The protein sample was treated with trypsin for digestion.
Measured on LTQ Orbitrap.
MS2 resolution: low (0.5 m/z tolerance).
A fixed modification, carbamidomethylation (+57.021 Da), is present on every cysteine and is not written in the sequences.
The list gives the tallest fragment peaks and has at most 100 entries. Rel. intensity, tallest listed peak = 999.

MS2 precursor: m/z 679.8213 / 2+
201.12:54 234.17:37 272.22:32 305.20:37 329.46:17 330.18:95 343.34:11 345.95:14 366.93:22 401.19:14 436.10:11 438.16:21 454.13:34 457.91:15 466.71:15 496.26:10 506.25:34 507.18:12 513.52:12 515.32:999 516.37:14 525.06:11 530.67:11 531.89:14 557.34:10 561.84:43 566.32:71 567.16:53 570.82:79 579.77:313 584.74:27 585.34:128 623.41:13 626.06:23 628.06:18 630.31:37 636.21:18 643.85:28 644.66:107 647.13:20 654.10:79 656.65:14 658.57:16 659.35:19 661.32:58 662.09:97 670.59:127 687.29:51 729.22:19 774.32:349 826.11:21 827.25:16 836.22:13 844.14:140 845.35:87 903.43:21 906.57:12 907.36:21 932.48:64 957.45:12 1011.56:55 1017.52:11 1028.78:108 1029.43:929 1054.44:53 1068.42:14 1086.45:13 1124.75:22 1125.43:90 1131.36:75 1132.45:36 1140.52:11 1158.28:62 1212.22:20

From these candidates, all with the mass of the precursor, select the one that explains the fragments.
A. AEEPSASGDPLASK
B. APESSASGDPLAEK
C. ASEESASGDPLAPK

Option: A; peptide: AEEPSASGDPLASK. Ion types: b and y; matched: 20 for A, 6 for B and 4 for C.

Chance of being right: 99%
What each peak is: {"b2": 201.12, "y2": 234.17, "y3": 305.20, "b3": 330.18, "y5": 515.32, "y5 M+1": 516.37, "y12++": 579.77, "b6": 585.34, "y6": 630.31, "y13++": 644.66, "b7-H2O": 654.10, "precursor-H2O++": 670.59, "y7": 687.29, "y8": 774.32, "b9-H2O": 826.11, "b9": 844.14, "y10": 932.48, "y11-H2O": 1011.56, "y11": 1029.43, "b11": 1054.44, "b12": 1125.43}